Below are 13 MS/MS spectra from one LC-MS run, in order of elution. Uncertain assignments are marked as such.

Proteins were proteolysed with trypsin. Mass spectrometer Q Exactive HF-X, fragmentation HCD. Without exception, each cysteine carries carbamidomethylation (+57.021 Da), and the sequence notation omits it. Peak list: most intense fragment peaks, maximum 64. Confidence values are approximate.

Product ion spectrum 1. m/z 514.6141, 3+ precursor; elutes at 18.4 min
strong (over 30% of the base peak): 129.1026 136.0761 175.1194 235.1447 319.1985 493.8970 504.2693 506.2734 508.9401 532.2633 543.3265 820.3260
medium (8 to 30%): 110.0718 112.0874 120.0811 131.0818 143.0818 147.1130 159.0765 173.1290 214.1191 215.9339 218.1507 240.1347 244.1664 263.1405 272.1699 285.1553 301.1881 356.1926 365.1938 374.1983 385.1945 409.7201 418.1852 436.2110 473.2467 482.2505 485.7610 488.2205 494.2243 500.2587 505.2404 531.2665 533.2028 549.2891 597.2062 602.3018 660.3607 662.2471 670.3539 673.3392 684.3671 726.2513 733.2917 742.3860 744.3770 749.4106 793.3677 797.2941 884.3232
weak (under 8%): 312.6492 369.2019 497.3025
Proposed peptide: RREHYEKPTAVR, probability 0.45; or KTAGRAAAAAAAGGGAGGR, probability 0.30
More than one peptide fits the precursor and some of the fragments.
Precursor neutral mass: 1540.820 Da
What each peak is (first sequence):
175.1194,y1
543.3265,y5
272.1699,y5++
742.3860,b5
436.2110,b6++
500.2587,b7++
684.3671,b11++
508.9401,precursor-NH3+++
110.0718,H immonium
112.0874,R-NH3 immonium
136.0761,Y immonium

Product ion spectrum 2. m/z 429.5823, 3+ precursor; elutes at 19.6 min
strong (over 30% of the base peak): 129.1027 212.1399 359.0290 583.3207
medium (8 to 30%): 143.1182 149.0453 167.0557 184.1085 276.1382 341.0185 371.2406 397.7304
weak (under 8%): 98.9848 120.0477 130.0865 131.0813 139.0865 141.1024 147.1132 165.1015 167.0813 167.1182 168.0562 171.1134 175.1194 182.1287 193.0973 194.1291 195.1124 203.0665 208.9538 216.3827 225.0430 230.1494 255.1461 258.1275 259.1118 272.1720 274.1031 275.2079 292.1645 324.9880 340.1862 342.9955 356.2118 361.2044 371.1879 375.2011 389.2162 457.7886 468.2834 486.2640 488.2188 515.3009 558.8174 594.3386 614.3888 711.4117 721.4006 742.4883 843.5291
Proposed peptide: VASDATKPEIKK, probability 0.90
Mass error: +0.7 ppm; Precursor neutral mass: 1285.725 Da; Order not fixed by the main ion series: P8-I10
What each peak is:
147.1132,y1
275.2079,y2
614.3888,y5
742.4883,y6
843.5291,y7
457.7886,y8++
515.3009,y9++
558.8174,y10++
594.3386,y11++
171.1134,b2
129.1027,y1-H2O
130.0865,y1-NH3
143.1182,a2
230.1494,a3
Probably mixed in: M[Oxidation]KPDVPR (2+, m/z 429.73): y1 175.1194, y2 272.1720, b2 276.1382, y3 371.2406, b4 488.2188, y5 583.3207, y6 711.4117

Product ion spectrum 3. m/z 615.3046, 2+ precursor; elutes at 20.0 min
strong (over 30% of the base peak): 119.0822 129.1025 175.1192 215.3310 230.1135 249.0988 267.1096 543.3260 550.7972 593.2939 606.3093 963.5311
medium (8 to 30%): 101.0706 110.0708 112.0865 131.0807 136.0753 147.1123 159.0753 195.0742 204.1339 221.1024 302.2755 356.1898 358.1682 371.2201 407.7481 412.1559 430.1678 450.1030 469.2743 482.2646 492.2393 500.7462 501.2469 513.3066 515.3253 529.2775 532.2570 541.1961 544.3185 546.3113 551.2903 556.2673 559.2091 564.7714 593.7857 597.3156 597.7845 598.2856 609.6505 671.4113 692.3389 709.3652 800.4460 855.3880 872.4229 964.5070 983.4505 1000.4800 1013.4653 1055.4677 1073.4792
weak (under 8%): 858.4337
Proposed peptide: TQQYYGTGRR, probability 0.99
Mass error: -0.2 ppm; Precursor neutral mass: 1228.595 Da; Order not fixed by the main ion series: G6-R9
What each peak is:
175.1192,y1
546.3113,y5
709.3652,y6
872.4229,y7
1000.4800,y8
500.7462,y8++
564.7714,y9++
230.1135,b2
358.1682,b3
1055.4677,b9
371.2201,y3-NH3
529.2775,y5-NH3
692.3389,y6-NH3
855.3880,y7-NH3
983.4505,y8-NH3
492.2393,y8-NH3++
556.2673,y9-NH3++
606.3093,precursor-H2O++
101.0706,Q immonium
112.0865,R-NH3 immonium
136.0753,Y immonium
501.2469,y8++ iso1

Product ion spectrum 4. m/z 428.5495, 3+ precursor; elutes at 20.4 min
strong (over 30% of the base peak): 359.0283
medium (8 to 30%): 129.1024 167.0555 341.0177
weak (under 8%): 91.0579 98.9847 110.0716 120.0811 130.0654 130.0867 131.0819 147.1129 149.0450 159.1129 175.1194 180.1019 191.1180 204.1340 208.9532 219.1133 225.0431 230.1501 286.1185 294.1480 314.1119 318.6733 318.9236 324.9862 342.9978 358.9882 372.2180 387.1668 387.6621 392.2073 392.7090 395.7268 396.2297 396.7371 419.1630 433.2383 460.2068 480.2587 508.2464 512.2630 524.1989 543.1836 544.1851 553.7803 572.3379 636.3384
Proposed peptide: LM[Oxidation]SVM[Oxidation]KEASAGK, probability 0.90
Mass error: +0.4 ppm; Precursor neutral mass: 1282.627 Da; Order not fixed by the main ion series: L1-M2, S3-E7, A8-A10
What each peak is:
147.1129,y1
204.1340,y2
433.2383,y5
512.2630,y10++
129.1024,y1-H2O
130.0867,y1-NH3
480.2587,y10-CH4SO++

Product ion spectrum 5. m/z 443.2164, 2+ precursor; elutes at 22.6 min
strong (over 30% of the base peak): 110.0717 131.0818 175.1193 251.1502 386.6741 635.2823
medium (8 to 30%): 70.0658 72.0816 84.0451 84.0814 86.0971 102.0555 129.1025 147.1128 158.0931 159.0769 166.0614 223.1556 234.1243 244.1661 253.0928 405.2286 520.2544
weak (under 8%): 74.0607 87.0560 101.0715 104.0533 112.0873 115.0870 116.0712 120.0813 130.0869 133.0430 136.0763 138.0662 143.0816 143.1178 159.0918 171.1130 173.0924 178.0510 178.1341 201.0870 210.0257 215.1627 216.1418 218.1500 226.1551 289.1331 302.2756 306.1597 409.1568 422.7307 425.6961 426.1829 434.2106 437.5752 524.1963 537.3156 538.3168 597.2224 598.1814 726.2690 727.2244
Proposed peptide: LHDDVMR, probability 0.99
Mass error: +0.9 ppm; Precursor neutral mass: 884.418 Da; Order not fixed by the main ion series: none
What each peak is:
175.1193,y1
306.1597,y2
405.2286,y3
520.2544,y4
635.2823,y5
386.6741,y6++
251.1502,b2
158.0931,y1-NH3
289.1331,y2-NH3
223.1556,a2
434.2106,precursor-H2O++
253.0928,internal HD
72.0816,V immonium
86.0971,L/I immonium
104.0533,M immonium
110.0717,H immonium
112.0873,R-NH3 immonium

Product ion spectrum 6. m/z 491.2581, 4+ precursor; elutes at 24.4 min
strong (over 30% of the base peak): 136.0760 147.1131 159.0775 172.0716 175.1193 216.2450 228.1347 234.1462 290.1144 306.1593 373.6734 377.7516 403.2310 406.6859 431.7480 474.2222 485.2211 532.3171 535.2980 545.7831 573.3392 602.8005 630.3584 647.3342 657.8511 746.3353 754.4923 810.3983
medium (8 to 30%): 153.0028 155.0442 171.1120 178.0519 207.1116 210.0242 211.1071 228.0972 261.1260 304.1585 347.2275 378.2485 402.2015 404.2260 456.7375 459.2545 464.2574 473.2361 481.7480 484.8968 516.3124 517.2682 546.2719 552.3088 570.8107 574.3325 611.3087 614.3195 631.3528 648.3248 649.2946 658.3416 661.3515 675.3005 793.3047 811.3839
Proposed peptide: RHTKPNPMAGNQGGIVER, probability 0.99
Mass error: +1.0 ppm; Precursor neutral mass: 1961.003 Da; Order not fixed by the main ion series: R1-M8
What each peak is:
175.1193,y1
304.1585,y2
403.2310,y3
516.3124,y4
573.3392,y5
630.3584,y6
481.7480,b8++
517.2682,b9++
545.7831,b10++
602.8005,b11++
402.2015,b11+++
456.7375,y9-NH3++
473.2361,b8-NH3++
228.1347,internal GGI
464.2574,internal HTKP

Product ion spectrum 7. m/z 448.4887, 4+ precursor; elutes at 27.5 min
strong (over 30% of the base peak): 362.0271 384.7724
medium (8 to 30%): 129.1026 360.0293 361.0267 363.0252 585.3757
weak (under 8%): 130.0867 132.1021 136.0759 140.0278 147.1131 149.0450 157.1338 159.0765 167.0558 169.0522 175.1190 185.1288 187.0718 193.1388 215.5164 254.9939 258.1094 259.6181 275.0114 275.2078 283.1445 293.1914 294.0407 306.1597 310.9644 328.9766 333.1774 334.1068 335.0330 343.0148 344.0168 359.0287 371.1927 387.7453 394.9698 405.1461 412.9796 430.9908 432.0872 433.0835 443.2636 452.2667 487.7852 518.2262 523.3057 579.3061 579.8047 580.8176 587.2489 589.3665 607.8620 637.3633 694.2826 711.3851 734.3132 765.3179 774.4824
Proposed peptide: LAGEM[Oxidation]LDAAEGKGSAVKK, probability 0.99
Mass error: +0.7 ppm; Precursor neutral mass: 1789.926 Da; Order not fixed by the main ion series: L1-A2, G3-E4, G11-K12, G13-V16
What each peak is:
147.1131,y1
275.2078,y2
589.3665,y6
774.4824,y8
387.7453,y8++
452.2667,y9++
487.7852,y10++
523.3057,y11++
580.8176,y12++
637.3633,y13++
185.1288,b2
371.1927,b4
518.2262,b5
129.1026,y1-H2O
130.0867,y1-NH3
443.2636,y9-H2O++
157.1338,a2

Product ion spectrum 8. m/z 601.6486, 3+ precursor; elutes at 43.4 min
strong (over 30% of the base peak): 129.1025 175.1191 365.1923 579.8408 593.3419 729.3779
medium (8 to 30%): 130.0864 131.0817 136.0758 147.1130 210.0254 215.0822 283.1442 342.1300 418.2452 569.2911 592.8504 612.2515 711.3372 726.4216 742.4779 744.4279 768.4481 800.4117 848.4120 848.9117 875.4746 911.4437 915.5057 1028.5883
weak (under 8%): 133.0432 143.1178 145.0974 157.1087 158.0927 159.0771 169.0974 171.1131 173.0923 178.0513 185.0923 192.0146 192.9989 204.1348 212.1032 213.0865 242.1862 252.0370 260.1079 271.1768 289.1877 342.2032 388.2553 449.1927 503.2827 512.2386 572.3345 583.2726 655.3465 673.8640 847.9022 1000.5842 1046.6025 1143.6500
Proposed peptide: ATVKGLSSMQAPEDVAAK, probability 0.99
Mass error: -0.2 ppm; Precursor neutral mass: 1801.924 Da; Order not fixed by the main ion series: A1-T2, V3-S8, P12-E13
What each peak is:
147.1130,y1
289.1877,y3
145.0974,y3++
388.2553,y4
503.2827,y5
729.3779,y7
365.1923,y7++
800.4117,y8
173.0923,b2
744.4279,b8
875.4746,b9
129.1025,y1-H2O
130.0864,y1-NH3
271.1768,y3-H2O
911.4437,y9-NH3
726.4216,b8-H2O
342.1300,internal PED
512.2386,internal PEDVA
583.2726,internal PEDVAA

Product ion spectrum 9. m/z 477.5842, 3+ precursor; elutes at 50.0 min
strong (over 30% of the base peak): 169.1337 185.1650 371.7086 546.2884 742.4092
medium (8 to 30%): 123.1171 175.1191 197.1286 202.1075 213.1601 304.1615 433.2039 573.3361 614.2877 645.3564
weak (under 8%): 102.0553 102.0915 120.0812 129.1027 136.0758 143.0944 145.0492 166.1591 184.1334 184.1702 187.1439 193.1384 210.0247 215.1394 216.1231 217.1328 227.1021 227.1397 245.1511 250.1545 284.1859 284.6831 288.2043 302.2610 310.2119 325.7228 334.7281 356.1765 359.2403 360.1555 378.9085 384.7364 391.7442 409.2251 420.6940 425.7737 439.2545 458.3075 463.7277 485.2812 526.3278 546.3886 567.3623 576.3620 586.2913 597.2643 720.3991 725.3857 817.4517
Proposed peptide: VRDNEPFDVALR, probability 0.90
Mass error: -0.4 ppm; Precursor neutral mass: 1429.731 Da; Order not fixed by the main ion series: V1-E5
What each peak is:
175.1191,y1
288.2043,y2
359.2403,y3
458.3075,y4
573.3361,y5
720.3991,y6
817.4517,y7
409.2251,y7++
614.2877,b5
356.1765,b6++
597.2643,b5-NH3
586.2913,a5
102.0553,E immonium
120.0812,F immonium

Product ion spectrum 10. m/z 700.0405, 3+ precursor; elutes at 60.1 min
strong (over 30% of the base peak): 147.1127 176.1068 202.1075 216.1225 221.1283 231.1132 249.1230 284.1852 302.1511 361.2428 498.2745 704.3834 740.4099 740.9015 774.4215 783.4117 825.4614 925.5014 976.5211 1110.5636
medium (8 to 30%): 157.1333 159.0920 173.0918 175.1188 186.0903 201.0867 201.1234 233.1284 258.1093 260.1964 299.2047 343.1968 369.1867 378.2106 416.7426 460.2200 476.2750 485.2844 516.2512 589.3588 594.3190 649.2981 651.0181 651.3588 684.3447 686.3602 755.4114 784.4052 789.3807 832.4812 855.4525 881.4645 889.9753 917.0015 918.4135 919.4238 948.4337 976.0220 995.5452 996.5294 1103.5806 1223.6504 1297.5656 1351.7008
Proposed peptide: FTAEGVK[Methyl]QIDYKDLDTLK, probability 0.99
Mass error: +0.1 ppm; Precursor neutral mass: 2097.100 Da; Order not fixed by the main ion series: G5-K7
What each peak is:
147.1127,y1
260.1964,y2
361.2428,y3
476.2750,y4
589.3588,y5
704.3834,y6
832.4812,y7
416.7426,y7++
995.5452,y8
498.2745,y8++
1110.5636,y9
1223.6504,y10
1351.7008,y11
825.4614,y14++
889.9753,y15++
925.5014,y16++
976.0220,y17++
651.0181,y17+++
249.1230,b2
1103.5806,b10
976.5211,b17++
686.3602,y6-H2O
881.4645,y15-NH3++
917.0015,y16-NH3++
231.1132,b2-H2O
302.1511,b3-H2O
221.1283,a2
173.0918,internal TA
201.0867,internal AE
258.1093,internal AEG
651.3588,y17+++ iso1

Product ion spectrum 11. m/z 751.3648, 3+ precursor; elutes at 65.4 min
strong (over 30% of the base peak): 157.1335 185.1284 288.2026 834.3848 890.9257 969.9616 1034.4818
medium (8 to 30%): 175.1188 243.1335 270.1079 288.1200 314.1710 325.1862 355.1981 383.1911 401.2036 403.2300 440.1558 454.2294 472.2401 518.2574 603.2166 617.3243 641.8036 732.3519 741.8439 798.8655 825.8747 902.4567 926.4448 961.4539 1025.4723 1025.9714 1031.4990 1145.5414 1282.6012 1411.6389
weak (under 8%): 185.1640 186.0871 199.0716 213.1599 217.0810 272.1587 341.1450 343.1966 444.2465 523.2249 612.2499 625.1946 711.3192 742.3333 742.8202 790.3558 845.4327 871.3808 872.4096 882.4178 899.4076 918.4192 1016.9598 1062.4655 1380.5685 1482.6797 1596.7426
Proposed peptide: ALESAIANAEHNEGLDVDDLR, probability 0.99
Mass error: +0.4 ppm; Precursor neutral mass: 2251.073 Da; Order not fixed by the main ion series: A1-L2
What each peak is:
175.1188,y1
288.2026,y2
403.2300,y3
518.2574,y4
617.3243,y5
732.3519,y6
845.4327,y7
902.4567,y8
1031.4990,y9
1145.5414,y10
1282.6012,y11
641.8036,y11++
1411.6389,y12
1482.6797,y13
741.8439,y13++
798.8655,y14++
834.3848,y15++
890.9257,y16++
926.4448,y17++
969.9616,y18++
1034.4818,y19++
185.1284,b2
314.1710,b3
401.2036,b4
472.2401,b5
790.3558,y14-NH3++
825.8747,y15-NH3++
882.4178,y16-NH3++
961.4539,y18-NH3++
1025.4723,y19-H2O++
1025.9714,y19-NH3++
383.1911,b4-H2O
454.2294,b5-H2O
157.1335,a2
444.2465,a5
186.0871,internal AN
199.0716,internal ES-H2O
217.0810,internal ES
243.1335,internal LE
270.1079,internal ESA-H2O
272.1587,internal SAI
288.1200,internal ESA
343.1966,internal SAIA

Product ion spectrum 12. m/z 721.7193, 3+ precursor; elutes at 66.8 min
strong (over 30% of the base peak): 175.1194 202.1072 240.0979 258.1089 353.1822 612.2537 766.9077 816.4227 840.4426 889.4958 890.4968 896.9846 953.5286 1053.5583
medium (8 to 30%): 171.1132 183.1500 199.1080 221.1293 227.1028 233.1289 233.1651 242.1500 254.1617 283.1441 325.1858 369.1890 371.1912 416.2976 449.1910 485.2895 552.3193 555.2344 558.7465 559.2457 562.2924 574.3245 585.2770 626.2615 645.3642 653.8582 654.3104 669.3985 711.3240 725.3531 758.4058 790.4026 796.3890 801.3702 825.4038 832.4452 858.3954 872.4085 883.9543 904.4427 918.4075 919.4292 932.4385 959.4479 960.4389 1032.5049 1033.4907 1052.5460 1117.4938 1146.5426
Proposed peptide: EQIIFPEIEYDKVDR[Methyl]VR, probability 0.50; or EQIIFPEIEYDK[Methyl]VDRVR, probability 0.40
The peaks do not settle the modification site.
Precursor neutral mass: 2162.136 Da
What each peak is (first sequence):
175.1194,y1
653.8582,y10++
766.9077,y12++
840.4426,y13++
896.9846,y14++
953.5286,y15++
258.1089,b2
371.1912,b3
240.0979,b2-H2O
353.1822,b3-H2O

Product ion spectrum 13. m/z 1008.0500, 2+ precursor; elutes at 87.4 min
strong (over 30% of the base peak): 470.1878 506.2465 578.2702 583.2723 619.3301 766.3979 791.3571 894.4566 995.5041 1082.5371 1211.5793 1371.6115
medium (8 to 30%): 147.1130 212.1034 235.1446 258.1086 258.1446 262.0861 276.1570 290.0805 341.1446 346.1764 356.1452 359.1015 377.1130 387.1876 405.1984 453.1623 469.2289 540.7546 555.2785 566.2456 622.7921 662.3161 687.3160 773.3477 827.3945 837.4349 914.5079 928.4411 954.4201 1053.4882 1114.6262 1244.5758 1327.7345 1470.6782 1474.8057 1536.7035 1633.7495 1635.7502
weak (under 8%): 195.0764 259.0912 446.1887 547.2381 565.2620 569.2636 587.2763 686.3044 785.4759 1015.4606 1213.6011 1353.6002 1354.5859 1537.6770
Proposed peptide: AVEQLFNVTVEGVQVLNR, probability 0.90
Mass error: +0.4 ppm; Precursor neutral mass: 2014.085 Da; Order not fixed by the main ion series: A1-L5, N7-V8, T9-V10, E11-R18
What each peak is:
914.5079,y8
1114.6262,y10
1327.7345,y12
1474.8057,y13